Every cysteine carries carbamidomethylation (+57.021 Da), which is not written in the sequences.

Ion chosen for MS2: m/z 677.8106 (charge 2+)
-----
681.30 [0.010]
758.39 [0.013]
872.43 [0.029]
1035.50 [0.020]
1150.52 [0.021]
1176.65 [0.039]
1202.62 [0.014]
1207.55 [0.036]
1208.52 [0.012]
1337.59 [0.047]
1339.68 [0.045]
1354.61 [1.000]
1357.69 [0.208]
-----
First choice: FGDYNK(+86.04)EMHK
Estimated confidence: 0.35
Other possibilities: something unlisted (prob. 0.65)
Precursor neutral mass: 1353.607 Da
Matched peaks:
758.39: y5
872.43: y6 +N
1035.50: y7 +Y
1150.52: y8 +D
1207.55: y9 +G
1208.52: b9
1354.61: prec

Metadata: Sample organism: Mus musculus. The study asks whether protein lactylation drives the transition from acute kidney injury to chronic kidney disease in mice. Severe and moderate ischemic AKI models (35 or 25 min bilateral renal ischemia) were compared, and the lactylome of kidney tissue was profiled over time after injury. The proteins underwent trypsin digestion. The data come from timsTOF Pro. Multiply charged fragments may be listed at their singly charged m/z, since the data were charge-deconvoluted.